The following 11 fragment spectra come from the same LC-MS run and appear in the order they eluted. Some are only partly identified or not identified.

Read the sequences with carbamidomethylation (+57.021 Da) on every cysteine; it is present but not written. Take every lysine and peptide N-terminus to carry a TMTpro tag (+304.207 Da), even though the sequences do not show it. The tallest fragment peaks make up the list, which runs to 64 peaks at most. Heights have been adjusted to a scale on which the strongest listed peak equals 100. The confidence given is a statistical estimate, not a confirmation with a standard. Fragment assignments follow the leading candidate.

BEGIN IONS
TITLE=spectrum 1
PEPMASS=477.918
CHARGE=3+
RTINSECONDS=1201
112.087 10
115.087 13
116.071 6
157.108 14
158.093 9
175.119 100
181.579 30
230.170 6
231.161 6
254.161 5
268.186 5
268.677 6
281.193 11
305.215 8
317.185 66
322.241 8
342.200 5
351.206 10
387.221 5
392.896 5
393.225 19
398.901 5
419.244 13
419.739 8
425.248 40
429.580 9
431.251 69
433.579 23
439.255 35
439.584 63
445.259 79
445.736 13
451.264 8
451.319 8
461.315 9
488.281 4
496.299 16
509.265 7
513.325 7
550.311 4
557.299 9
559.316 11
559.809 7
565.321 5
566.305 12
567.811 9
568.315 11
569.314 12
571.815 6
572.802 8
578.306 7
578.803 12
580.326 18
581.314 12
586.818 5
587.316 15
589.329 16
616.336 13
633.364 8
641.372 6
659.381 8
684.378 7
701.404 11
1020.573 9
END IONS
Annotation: 175.12 [y1] | 461.32 [b1] | 231.16 [b1^2] | 633.36 [b3] | 317.19 [b3^2] | 157.11 [y1-H2O] | 158.09 [y1-NH3] | 513.33 [y4-H3PO4] | 701.40 [y6-H3PO4] | 351.21 [y6-H3PO4^2] | 616.34 [b3-NH3] | 445.74 [b6-H3PO4^2] | 580.33 [b8-H3PO4^2] | 445.26 [parent-H3PO4^3] | 112.09 [R-NH3 immonium] | 305.22 [whole tag]
Assignment: RGDTSS[+79.9663]LRR
Reliability: likely, 65%
Lower-ranked matches: RGDTS[+79.9663]SLRR (long shot, 20%); RGDT[+79.9663]SSLRR (long shot, 10%)
The site of the modification is ambiguous.
Protein's organism: Mus musculus

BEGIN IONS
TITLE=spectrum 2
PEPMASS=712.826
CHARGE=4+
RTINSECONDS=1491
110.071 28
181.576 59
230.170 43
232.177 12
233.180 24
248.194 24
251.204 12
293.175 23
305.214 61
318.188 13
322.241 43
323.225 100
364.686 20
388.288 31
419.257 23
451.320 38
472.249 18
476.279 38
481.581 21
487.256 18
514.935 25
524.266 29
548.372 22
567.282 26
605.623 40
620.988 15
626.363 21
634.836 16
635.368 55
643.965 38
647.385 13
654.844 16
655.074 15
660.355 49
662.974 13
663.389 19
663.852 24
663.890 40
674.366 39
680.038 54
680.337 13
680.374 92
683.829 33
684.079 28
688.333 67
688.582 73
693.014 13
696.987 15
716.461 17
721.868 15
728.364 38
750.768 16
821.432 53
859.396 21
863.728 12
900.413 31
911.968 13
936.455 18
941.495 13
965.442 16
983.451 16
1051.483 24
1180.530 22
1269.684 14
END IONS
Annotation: nothing assigned
Assignment: no peptide assigned

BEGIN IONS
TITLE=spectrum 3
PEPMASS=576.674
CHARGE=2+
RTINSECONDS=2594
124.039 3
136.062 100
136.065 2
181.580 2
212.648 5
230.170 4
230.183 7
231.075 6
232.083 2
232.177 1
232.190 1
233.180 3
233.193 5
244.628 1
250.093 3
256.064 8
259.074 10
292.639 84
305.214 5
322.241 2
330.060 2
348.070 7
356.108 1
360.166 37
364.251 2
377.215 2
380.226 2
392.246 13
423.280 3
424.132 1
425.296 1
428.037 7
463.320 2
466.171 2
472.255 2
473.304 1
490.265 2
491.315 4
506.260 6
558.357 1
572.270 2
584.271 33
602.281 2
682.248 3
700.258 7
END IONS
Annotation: nothing assigned
Assignment: unknown

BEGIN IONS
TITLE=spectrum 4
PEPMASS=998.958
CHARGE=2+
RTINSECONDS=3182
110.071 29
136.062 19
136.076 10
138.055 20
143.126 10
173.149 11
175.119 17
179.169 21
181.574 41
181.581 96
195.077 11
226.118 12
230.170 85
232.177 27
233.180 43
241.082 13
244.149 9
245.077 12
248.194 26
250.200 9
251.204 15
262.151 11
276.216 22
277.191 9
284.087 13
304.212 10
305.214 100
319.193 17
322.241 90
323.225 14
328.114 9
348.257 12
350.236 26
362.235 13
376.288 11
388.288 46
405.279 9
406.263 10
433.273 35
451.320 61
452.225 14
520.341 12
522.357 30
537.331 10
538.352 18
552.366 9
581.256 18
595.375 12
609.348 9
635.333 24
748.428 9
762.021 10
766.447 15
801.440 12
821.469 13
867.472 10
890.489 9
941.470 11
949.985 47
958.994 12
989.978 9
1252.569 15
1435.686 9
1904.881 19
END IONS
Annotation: nothing assigned
Assignment: no reliable match

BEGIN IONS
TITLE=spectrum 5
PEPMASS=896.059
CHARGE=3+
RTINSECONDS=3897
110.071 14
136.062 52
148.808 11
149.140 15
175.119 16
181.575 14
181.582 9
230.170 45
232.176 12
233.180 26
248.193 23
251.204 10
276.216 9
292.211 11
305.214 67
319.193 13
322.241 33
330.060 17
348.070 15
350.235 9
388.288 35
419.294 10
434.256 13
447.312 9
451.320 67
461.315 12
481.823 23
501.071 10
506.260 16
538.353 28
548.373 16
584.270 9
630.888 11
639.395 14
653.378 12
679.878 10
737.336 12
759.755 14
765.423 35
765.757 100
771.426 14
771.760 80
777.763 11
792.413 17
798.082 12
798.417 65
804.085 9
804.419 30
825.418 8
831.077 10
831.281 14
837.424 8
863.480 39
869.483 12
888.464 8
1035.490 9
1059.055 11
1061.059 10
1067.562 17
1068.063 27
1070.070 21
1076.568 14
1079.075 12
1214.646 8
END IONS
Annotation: nothing assigned
Assignment: no reliable match

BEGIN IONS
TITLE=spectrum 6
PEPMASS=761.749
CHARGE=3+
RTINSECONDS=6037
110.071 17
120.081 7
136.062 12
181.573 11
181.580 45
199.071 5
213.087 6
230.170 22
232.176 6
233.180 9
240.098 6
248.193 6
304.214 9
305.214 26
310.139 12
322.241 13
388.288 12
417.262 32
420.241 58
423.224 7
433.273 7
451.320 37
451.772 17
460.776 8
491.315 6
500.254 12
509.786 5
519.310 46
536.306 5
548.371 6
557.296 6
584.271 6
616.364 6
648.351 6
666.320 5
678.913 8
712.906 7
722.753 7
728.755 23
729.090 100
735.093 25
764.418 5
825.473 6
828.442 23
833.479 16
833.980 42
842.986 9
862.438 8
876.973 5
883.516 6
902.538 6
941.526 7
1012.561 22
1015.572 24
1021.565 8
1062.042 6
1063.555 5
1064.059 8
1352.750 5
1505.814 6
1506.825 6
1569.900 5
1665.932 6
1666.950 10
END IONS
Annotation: nothing assigned
Assignment: unidentified

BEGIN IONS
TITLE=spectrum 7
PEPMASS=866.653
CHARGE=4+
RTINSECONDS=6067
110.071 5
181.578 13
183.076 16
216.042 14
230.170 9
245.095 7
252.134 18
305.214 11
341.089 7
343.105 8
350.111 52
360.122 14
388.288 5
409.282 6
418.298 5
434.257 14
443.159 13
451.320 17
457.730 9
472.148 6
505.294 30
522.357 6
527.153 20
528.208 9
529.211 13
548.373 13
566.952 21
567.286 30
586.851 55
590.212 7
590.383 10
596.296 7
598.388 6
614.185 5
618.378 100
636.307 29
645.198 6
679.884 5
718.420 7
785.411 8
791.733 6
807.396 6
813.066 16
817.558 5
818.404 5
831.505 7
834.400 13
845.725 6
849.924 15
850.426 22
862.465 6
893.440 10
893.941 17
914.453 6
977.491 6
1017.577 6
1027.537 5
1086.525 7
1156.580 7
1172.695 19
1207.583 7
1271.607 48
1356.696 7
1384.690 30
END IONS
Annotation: 451.32 [y1] | 548.37 [y2] | 817.56 [y4] | 409.28 [y4^2] | 1172.70 [y7] | 586.85 [y7^2] | 679.88 [y9^2] | 849.92 [y11^2] | 566.95 [y11^3] | 893.44 [y12^2] | 434.26 [b1] | 505.29 [b2] | 618.38 [b3] | 862.47 [b5] | 977.49 [b6] | 1207.58 [b8] | 590.38 [a3] | 360.12 [internal PM[+15.9949]D] | 472.15 [internal EVY[+79.9663]] | 527.15 [internal PY[+79.9663]AD] | 590.21 [internal PM[+15.9949]DTE] | 216.04 [Y(ph) immonium] | 305.21 [whole tag] | 567.29 [y11^3 isotope] | 850.43 [y11^2 isotope] | 893.94 [y12^2 isotope]
Assignment: EALPM[+15.9949]DTEVY[+79.9663]ESPY[+79.9663]ADPEEIRPK
Reliability: toss-up, 55%
Lower-ranked matches: EALPM[+15.9949]DTEVYES[+79.9663]PY[+79.9663]ADPEEIRPK (long shot, 30%); EALPM[+15.9949]DTEVY[+79.9663]ES[+79.9663]PYADPEEIRPK (long shot, 5%)
The site of the modification is ambiguous.
Protein's organism: Mus musculus

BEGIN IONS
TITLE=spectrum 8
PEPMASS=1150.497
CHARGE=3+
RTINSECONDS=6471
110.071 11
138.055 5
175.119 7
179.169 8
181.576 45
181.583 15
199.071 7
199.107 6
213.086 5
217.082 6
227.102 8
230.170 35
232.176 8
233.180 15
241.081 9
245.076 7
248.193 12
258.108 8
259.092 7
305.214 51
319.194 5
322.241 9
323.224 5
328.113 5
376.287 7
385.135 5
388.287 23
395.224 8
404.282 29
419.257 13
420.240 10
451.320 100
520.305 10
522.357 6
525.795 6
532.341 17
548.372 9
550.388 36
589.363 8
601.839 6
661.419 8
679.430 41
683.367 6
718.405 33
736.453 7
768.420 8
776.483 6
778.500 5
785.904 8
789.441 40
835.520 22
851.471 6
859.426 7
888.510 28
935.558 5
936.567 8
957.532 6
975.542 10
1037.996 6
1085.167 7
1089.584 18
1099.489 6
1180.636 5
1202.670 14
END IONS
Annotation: nothing assigned
Assignment: none found

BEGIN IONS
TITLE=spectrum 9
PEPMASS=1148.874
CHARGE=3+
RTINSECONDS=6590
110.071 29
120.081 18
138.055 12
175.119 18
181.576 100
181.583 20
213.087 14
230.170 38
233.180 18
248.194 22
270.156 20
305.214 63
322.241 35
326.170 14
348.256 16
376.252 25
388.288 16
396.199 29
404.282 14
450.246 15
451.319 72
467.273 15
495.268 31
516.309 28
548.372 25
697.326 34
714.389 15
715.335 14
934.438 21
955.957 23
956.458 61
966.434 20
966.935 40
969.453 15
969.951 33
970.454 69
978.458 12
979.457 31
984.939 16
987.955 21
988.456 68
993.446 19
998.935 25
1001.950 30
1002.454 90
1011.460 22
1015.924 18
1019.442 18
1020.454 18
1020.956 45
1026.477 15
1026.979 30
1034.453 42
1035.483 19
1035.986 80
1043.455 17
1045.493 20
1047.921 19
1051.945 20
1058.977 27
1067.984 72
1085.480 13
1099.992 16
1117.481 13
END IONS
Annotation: nothing assigned
Assignment: unassigned

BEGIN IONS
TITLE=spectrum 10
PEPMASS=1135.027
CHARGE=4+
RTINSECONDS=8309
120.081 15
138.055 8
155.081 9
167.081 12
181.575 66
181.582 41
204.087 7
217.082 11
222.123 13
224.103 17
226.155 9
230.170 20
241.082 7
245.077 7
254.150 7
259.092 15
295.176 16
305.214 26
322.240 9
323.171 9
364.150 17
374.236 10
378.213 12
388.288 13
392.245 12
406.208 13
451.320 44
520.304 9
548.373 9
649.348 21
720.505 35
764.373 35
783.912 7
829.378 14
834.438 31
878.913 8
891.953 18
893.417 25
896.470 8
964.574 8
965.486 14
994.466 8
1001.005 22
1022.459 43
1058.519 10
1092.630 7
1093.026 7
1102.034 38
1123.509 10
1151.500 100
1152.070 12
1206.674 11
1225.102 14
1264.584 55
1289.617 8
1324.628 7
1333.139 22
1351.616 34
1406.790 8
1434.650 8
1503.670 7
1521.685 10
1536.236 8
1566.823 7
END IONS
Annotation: 451.32 [y1] | 720.51 [y3] | 964.57 [y5] | 1092.63 [y6] | 1206.67 [y7] | 1406.79 [y9] | 1566.82 [y10] | 783.91 [y10^2] | 834.44 [y11^2] | 891.95 [y12^2] | 965.49 [y13^2] | 1001.01 [y14^2] | 1058.52 [y15^2] | 1102.03 [y16^2] | 1225.10 [y18^2] | 1289.62 [y19^2] | 1333.14 [y20^2] | 392.25 [b1] | 520.30 [b2] | 649.35 [b3] | 764.37 [b4] | 893.42 [b5] | 1022.46 [b6] | 1151.50 [b7] | 1264.58 [b8] | 1351.62 [b9] | 1093.03 [y16-H2O^2] | 1324.63 [y20-NH3^2] | 1434.65 [b10-H2O] | 1521.69 [b11-H3PO4] | 994.47 [a6] | 1123.51 [a7] | 155.08 [internal PG] | 217.08 [internal SE] | 241.08 [internal EE-H2O] | 245.08 [internal ED] | 254.15 [internal PGV] | 259.09 [internal EE] | 364.15 [internal SEF] | 120.08 [F immonium] | 305.21 [whole tag]
Assignment: SQEDEEEISTS[+79.9663]PGVSEFVSDAFDTCSLNQEDLRK
Reliability: very likely, 85%
Lower-ranked matches: SQEDEEEIST[+79.9663]SPGVSEFVSDAFDTCSLNQEDLRK (long shot, 10%)
The site of the modification is ambiguous.
Protein's organism: Mus musculus

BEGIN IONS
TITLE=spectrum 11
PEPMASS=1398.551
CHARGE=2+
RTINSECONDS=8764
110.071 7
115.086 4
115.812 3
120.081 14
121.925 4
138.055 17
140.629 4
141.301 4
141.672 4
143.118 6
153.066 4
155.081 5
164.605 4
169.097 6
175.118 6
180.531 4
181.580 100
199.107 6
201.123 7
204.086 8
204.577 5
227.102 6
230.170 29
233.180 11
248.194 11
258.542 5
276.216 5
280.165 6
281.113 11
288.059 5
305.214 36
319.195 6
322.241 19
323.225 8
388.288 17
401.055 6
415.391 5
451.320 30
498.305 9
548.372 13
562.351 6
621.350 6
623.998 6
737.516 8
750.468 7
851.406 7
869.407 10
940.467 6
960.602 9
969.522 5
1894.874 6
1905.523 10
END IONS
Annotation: nothing assigned
Assignment: unidentified

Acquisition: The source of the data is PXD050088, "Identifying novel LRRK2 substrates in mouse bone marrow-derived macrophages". Species of origin: Mus musculus. Experimental condition: material: bone marrow-derived macrophages. Cleavage enzyme: trypsin. Instrument used: Orbitrap Eclipse. Fragmentation used: HCD.